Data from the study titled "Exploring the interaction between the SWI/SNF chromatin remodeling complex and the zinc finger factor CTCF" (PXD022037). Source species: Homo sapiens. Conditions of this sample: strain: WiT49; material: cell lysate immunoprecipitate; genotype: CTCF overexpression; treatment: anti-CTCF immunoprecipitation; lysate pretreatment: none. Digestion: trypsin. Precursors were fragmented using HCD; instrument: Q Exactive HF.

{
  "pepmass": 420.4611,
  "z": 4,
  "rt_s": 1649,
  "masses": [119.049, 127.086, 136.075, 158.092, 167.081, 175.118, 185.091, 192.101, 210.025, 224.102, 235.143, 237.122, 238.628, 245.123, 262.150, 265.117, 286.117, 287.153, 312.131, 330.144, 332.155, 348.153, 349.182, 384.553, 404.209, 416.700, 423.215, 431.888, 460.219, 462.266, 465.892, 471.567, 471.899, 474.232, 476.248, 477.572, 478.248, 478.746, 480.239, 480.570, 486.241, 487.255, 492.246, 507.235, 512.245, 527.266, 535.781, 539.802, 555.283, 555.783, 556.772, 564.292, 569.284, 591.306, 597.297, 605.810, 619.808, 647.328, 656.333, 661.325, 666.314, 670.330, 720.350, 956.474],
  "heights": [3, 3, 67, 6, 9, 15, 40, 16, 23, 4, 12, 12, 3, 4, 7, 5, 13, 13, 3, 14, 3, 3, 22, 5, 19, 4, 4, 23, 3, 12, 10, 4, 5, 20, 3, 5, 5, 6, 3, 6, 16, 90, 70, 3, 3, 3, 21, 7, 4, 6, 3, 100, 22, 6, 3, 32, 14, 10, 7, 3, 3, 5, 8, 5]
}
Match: (cam)-VYTMGPPREELSSR
Est. probability: 75%
Also possible: n/a
Neutral mass: 1677.815 Da
Explained peaks:
175.118 y1
262.150 y2
349.182 y3
462.266 y4
591.306 y5
720.350 y6
487.255 y8^2+
535.781 y9^2+
564.292 y10^2+
480.239 b8^2+
158.092 y1-NH3
245.123 y2-NH3
332.155 y3-NH3
287.153 y5-H2O^2+
956.474 y8-NH3
478.248 y8-H2O^2+
478.746 y8-NH3^2+
527.266 y9-NH3^2+
555.283 y10-H2O^2+
555.783 y10-NH3^2+
237.122 int YT-CO
265.117 int YT
512.245 int PREE
136.075 Y immonium